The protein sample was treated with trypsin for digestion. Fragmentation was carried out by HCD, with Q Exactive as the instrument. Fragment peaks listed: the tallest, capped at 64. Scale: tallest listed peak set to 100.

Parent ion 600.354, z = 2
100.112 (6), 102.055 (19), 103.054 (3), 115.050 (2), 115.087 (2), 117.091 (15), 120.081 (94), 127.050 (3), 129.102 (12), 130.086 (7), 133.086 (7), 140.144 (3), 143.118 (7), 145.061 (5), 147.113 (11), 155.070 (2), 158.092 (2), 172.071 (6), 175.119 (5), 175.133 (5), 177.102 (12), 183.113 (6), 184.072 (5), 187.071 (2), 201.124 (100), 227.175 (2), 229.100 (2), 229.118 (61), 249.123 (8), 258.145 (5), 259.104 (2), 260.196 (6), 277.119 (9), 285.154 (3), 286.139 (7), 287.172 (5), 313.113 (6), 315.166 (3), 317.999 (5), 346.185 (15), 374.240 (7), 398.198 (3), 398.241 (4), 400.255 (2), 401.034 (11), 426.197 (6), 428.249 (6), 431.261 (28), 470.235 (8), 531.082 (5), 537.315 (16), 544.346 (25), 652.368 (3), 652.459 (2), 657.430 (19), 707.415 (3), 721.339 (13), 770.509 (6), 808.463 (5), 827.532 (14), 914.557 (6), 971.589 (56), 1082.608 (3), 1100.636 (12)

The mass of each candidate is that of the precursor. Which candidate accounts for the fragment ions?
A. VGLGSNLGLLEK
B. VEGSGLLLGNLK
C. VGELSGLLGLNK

B

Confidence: almost certain, 99%
Fragment assignments: 147.113 y1 | 260.196 y2 | 374.240 y3 | 431.261 y4 | 544.346 y5 | 657.430 y6 | 770.509 y7 | 827.532 y8 | 914.557 y9 | 971.589 y10 | 1100.636 y11 | 229.118 b2 | 286.139 b3 | 129.102 y1-H2O | 130.086 y1-NH3 | 1082.608 y11-H2O | 808.463 b9-H2O | 201.124 a2 | 258.145 a3 | 127.050 int GS-H2O | 145.061 int GS | 172.071 int GN | 187.071 int EG | 227.175 int LL | 285.154 int LGN | 315.166 int GSGL | 398.241 int LLGN | 102.055 Imm-E